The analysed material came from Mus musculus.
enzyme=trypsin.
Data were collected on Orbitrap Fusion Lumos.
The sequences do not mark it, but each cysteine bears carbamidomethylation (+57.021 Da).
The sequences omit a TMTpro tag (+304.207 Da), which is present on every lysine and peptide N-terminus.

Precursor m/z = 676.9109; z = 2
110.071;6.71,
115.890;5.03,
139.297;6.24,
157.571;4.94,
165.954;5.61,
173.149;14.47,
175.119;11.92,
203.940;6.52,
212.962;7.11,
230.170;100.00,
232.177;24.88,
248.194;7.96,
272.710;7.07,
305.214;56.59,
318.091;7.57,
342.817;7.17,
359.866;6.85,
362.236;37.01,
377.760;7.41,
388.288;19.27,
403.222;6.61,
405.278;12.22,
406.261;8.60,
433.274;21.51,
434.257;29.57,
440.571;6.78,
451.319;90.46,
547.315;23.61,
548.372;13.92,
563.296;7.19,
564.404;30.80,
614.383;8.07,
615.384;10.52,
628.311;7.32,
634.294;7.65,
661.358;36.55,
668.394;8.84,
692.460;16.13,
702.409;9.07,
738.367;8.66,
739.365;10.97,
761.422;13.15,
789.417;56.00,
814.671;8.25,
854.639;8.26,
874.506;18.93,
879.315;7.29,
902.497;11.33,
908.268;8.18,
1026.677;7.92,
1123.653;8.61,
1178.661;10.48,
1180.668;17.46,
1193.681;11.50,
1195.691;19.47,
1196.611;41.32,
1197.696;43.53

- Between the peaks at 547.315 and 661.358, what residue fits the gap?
  A difference of 114.043 is observed; it matches asparagine (N), residue mass 114.043.

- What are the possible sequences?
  {"GANNQIK": 0.99}

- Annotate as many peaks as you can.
  whole tag at 305.21, b1 at 362.24, a2 at 405.28, b2 at 433.27, y1 at 451.32, b3 at 547.32, y2 at 564.40, b4 at 661.36, precursor-NH3++ at 668.39, y3 at 692.46, a5 at 761.42, b5 at 789.42, a6 at 874.51, b6 at 902.50